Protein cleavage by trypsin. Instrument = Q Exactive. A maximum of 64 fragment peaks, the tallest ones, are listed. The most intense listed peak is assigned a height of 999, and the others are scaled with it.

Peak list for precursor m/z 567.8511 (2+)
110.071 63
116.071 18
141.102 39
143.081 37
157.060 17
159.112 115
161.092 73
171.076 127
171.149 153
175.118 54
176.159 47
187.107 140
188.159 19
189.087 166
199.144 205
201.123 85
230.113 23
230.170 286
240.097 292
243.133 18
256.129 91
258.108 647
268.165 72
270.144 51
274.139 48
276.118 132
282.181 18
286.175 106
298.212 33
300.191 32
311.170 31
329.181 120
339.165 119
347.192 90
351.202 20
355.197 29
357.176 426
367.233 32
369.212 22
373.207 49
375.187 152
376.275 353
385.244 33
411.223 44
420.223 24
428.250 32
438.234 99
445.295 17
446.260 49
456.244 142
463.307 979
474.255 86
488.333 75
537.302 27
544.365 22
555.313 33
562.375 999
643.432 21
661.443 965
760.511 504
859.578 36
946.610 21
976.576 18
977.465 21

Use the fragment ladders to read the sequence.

The precursor's neutral mass is 1133.688 Da, given m/z 567.8511 and charge 2+.

Reading from the C-terminal end, the y series starts at water plus a proton (19.018):
y1 376.275: +357.257 = K(+229.16)
y2 463.307: +87.032 = S
y3 562.375: +99.068 = V
y4 661.443: +99.068 = V
y5 760.511: +99.068 = V
y6 859.578: +99.067 = V
y7 946.610: +87.032 = S
Interval from the last y ion to the full peptide (MH+): 188.08 = a gap consistent with S + T

b fragments, read from the N-terminus, starting with one proton (1.007):
b2 189.087: +188.080 = a gap consistent with G + M, or S + T
b3 276.118: +87.031 = S
b4 375.187: +99.069 = V
b5 474.255: +99.068 = V

Combined: (188.080 Da)SVVVVSK[+229.1629]. These steps give only the mass of each gap.

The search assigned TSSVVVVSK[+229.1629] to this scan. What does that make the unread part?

188.080 Da is TS, whose residues add up to 188.080.
Calculated mass 1133.686 Da; observed 1133.688 Da.

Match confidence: 99%
Explained peaks: 376.275: y1, 463.307: y2, 562.375: y3, 661.443: y4, 760.511: y5, 859.578: y6, 946.610: y7, 189.087: b2, 276.118: b3, 375.187: b4, 474.255: b5, 445.295: y2-H2O, 544.365: y3-H2O, 643.432: y4-H2O, 171.076: b2-H2O, 258.108: b3-H2O, 357.176: b4-H2O, 456.244: b5-H2O, 555.313: b6-H2O, 161.092: a2, 347.192: a4, 446.260: a5, 159.112: internal SV-CO, 171.149: internal VV-CO, 187.107: internal SV, 199.144: internal VV, 256.129: internal SSV-H2O, 268.165: internal SVV-H2O, 274.139: internal SSV, 286.175: internal SVV, 298.212: internal VVV, 373.207: internal SSVV, 385.244: internal SVVV, 230.170: cleaved tag